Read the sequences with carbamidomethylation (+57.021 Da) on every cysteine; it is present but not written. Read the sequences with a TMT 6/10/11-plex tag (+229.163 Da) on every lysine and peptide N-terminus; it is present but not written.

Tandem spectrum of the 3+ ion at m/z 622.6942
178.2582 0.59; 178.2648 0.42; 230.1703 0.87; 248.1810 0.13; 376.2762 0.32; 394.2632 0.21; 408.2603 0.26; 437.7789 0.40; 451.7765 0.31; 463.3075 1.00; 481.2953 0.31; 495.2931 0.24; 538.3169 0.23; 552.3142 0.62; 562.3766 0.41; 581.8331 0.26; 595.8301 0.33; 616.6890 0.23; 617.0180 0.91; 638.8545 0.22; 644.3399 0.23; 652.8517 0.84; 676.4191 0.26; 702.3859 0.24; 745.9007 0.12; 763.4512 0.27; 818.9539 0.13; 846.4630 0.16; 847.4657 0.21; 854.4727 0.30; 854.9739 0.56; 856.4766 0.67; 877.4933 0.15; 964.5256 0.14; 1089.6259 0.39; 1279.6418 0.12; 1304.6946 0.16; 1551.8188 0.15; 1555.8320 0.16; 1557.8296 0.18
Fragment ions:
whole tag: 230.1703
y1: 376.2762
b3++: 408.2603
b4++: 451.7765
y2: 463.3075
b5++: 495.2931
b6++: 552.3142
y3: 562.3766
b7++: 595.8301
precursor-H2O+++: 616.6890
precursor-NH3+++: 617.0180
b8-NH3++: 644.3399
b8++: 652.8517
y4: 676.4191
b9++: 702.3859
b10++: 745.9007
y5: 763.4512
y6: 877.4933
y7: 964.5256
y10: 1279.6418
b8: 1304.6946
Best candidate: KNNSSNSNVSK
Match probability: 99%
Formula: C69[13C]12H139N20[15N]3O26
Theoretical neutral mass: 1865.0575 Da
Error: +1.7 ppm
Bond coverage: 9 of 10
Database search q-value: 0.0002
Precursor neutral mass: 1865.061 Da
Order taken from the database: none

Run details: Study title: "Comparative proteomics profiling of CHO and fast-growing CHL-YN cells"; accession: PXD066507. Source species: Cricetulus griseus. Sample conditions: tmt channels: CHO-K1-IgG cells, CHL-YN-IgG cells, lung tissue (triplicates); fraction: 12. Digested with trypsin. Fragment spectra were generated by HCD and measured on Orbitrap Fusion Lumos.